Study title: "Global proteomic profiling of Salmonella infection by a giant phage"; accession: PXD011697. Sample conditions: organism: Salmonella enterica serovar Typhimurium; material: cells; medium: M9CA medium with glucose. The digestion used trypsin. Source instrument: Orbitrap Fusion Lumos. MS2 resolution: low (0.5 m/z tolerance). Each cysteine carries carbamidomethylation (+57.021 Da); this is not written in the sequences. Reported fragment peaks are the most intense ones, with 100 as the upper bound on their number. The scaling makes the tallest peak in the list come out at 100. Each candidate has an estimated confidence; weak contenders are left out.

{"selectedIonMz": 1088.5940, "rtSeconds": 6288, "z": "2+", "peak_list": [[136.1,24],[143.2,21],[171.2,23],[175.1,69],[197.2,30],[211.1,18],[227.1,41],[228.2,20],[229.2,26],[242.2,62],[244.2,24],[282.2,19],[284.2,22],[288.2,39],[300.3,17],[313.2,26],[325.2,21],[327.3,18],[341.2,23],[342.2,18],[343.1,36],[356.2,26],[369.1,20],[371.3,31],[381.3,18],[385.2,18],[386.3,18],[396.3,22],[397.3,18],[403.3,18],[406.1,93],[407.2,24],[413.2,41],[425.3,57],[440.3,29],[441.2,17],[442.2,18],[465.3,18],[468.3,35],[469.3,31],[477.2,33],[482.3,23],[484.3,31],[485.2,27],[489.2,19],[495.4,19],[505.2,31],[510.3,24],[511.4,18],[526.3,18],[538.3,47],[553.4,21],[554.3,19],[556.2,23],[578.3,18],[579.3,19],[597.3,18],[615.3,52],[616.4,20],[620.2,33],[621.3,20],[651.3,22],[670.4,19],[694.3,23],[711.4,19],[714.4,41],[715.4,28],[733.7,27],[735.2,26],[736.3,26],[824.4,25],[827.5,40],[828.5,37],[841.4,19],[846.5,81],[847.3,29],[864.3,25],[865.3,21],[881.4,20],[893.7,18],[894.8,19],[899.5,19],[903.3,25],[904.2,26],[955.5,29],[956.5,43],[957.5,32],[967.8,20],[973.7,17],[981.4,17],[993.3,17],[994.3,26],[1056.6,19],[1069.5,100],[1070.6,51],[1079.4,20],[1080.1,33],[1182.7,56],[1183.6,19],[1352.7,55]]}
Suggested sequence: AAVENPELGLINNW(+3.99)LLHIR [90%]
PTMs: oxidation to kynurenine on W14; Chemical formula: C98H158N28O28; Monoisotopic mass: 2175.1800 Da; Error: -3.0 ppm; Bond coverage: 16 of 18; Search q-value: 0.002; Measured neutral mass: 2175.173 Da
What each peak is:
- 143.2: b2
- 175.1: y1
- 242.2: b3
- 288.2: y2
- 371.3: b4
- 425.3: y3
- 468.3: b5-NH3
- 485.2: b5
- 538.3: y4
- 651.3: y5
- 694.3: b7-NH3
- 711.4: b7
- 824.4: b8
- 841.4: y6
- 846.5: y14++
- 881.4: b9
- 955.5: y7
- 1069.5: y8
- 1070.6: y8 M+1
- 1080.1: prec-H2O++
- 1182.7: y9
- 1183.6: y9 M+1
- 1352.7: y11